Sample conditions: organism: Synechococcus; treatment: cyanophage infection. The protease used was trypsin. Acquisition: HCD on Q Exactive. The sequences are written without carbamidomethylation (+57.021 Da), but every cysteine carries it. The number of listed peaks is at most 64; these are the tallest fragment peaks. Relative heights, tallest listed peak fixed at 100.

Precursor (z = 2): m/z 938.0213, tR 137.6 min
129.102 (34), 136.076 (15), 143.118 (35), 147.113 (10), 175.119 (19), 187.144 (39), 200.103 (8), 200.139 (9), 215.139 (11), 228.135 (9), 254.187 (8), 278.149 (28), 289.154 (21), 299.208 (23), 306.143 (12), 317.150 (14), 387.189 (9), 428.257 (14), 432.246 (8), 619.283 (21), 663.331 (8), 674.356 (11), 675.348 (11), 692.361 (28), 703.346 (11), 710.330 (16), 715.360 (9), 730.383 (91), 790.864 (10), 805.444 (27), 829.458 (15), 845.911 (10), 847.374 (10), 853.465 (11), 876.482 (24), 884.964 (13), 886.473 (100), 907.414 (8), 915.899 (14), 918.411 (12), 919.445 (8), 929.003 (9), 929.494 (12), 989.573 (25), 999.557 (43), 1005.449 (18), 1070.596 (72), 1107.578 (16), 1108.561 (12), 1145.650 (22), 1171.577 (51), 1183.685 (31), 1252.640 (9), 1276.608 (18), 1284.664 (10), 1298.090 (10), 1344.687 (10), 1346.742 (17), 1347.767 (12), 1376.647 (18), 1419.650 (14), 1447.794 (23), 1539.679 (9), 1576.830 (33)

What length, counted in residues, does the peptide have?
Its length is 18 residues.

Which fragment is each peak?
y1 +R 175.119
y7 730.383
y8 +V 829.458
y9 +G 886.473
y10 +L 999.557
y11 +A 1070.596
y12 +I 1183.685
y13 +Y 1346.742
y14 +T 1447.794
y15 +E 1576.830
b3 +GLK 299.208
b6 +ETY 692.361
b7 +I 805.444
b8 +A 876.482
b9 +L 989.573
b11 +GV 1145.650
b6-H2O 674.356
a2 143.118
imm Y 136.076

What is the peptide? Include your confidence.
GLKETYIALGVPTQSAAR (high)